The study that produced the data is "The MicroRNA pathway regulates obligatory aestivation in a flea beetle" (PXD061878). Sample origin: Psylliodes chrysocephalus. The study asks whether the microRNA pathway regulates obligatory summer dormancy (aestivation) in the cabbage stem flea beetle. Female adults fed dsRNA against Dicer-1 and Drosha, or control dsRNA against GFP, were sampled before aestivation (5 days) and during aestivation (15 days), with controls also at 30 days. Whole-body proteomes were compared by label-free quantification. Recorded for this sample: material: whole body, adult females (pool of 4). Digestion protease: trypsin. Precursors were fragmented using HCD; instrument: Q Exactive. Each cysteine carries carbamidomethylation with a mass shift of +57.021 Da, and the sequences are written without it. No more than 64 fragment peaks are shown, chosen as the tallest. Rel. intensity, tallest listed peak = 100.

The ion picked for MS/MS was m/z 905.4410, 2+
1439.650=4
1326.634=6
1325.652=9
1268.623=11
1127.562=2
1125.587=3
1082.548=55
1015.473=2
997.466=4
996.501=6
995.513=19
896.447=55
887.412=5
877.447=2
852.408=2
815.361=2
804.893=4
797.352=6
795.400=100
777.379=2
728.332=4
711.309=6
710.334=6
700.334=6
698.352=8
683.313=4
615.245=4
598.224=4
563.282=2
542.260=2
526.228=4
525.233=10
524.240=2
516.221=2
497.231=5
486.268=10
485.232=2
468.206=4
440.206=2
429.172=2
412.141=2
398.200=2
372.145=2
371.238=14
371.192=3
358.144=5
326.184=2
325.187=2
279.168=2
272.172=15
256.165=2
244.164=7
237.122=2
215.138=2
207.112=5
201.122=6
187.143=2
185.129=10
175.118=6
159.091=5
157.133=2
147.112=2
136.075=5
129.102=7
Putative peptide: IAADNGWSVTPPDDVPR
ID confidence: 99%
Lower-ranked matches: none
Mods: none; Molecular formula: C79H120N22O27; Calculated mass: 1808.8693 Da; Explained intensity: 78%; Bond coverage: 14 of 16; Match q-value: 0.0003; Protein: NADH dehydrogenase [ubiquinone] 1 alpha subcomplex subunit 11 (PSYICH_LOCUS10829, A0A9P0D1J9); Organism: Psylliodes chrysocephalus; Observed mass: 1808.867 Da; Order not fixed by the main ion series: I1-A2, P12-D13
Annotation: 795.400 y7 | 896.447 y8 | 1082.548 y10 | 995.513 y9 | 272.172 y2 | 371.238 y3 | 1268.623 y11 | 185.129 b2 | 525.233 b6-NH3 | 486.268 y4 | 1325.652 y12 | 698.352 y6 | 710.334 b7-H2O | 175.118 y1 | 797.352 b8-H2O | 201.122 internal VT | 711.309 b7-NH3 | 159.091 imm. W | 1439.650 b14 | 997.466 b10-H2O | 468.206 b5-NH3 | 728.332 b7 | 371.192 b4 | 157.133 a2 | 777.379 y7-H2O | 1015.473 b10 | 440.206 y8-NH3++ | 542.260 b6 | 256.165 b3 | 815.361 b8 | 485.232 b5 | 524.240 b6-H2O